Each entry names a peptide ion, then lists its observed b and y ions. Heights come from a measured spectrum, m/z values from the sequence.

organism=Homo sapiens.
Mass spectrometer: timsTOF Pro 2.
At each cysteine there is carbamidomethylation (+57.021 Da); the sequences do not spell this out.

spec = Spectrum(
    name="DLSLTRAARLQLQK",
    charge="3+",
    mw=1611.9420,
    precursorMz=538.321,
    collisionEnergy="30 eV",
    peaks=[(229.118, 31, "b2"), (343.695, 27, "b6^2+"), (388.255, 20, "y3"), (464.290, 54, "y8^2+"), (492.783, 42, "b9^2+"), (542.341, 15, "y9^2+"), (592.865, 58, "y10^2+"), (613.354, 51, "b11^2+"), (649.407, 25, "y11^2+"), (669.896, 50, "b12^2+"), (686.383, 13, "b6"), (692.923, 46, "y12^2+"), (733.926, 100, "b13^2+"), (749.465, 25, "y13^2+"), (785.499, 14, "y6"), (828.457, 29, "b8"), (1083.675, 12, "y9")]
)

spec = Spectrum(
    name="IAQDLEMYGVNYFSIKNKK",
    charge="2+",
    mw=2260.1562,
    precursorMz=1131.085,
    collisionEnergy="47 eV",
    peaks=[(517.346, 100, "y4"), (670.341, 59, "b6"), (717.462, 57, "y6"), (801.381, 20, "b7"), (964.444, 52, "b8"), (1141.636, 47, "y9"), (1297.726, 8, "y11")]
)

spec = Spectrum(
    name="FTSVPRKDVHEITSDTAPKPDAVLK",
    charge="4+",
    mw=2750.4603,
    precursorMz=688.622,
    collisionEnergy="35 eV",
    peaks=[(336.155, 52, "b3"), (430.302, 73, "y4"), (434.269, 77, "y8^2+"), (435.224, 13, "b4"), (520.311, 100, "y10^2+"), (532.277, 5, "b5"), (545.329, 86, "y5"), (584.317, 51, "b10^2+"), (621.340, 25, "y12^2+"), (642.382, 31, "y6"), (648.838, 82, "b11^2+"), (688.378, 91, "b6"), (705.380, 83, "b12^2+"), (755.904, 53, "b13^2+"), (770.477, 15, "y7"), (792.928, 68, "y15^2+"), (856.934, 47, "b15^2+"), (861.457, 77, "y16^2+"), (867.530, 20, "y8"), (931.500, 48, "b8"), (942.976, 18, "b17^2+"), (1030.568, 73, "b9"), (1055.550, 49, "b19^2+")]
)

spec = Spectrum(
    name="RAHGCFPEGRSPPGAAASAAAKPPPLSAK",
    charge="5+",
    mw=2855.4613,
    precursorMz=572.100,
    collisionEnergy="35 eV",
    peaks=[(422.226, 51, "b4"), (490.300, 65, "y10^2+"), (506.725, 95, "b9^2+"), (515.319, 9, "y5"), (525.819, 53, "y11^2+"), (582.257, 53, "b5"), (612.372, 95, "y6"), (709.424, 95, "y7"), (729.325, 39, "b6"), (789.373, 71, "b15^2+"), (824.892, 74, "b16^2+"), (860.410, 100, "b17^2+")]
)

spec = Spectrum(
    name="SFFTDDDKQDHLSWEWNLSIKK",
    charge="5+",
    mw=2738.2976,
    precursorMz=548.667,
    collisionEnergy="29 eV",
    peaks=[(475.324, 100, "y4"), (588.408, 62, "y5"), (702.451, 58, "y6"), (1017.573, 51, "y8"), (1076.456, 33, "b17^2+"), (1203.652, 68, "y9"), (1290.684, 66, "y10"), (1536.660, 56, "b13")]
)